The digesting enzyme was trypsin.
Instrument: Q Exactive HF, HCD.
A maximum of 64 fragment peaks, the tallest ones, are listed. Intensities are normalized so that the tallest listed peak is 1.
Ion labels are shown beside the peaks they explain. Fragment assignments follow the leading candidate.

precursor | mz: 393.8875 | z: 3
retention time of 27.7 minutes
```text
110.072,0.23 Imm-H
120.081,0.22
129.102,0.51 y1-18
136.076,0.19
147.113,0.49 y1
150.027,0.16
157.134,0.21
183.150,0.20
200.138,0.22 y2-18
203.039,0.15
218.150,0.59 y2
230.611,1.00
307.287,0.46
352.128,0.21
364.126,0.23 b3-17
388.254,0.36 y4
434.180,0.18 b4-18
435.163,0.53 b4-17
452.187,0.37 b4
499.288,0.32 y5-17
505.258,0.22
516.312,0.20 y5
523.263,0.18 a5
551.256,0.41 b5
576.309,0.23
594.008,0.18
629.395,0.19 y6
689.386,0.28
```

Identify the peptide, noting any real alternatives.
QHDAVLQAVAK, 99%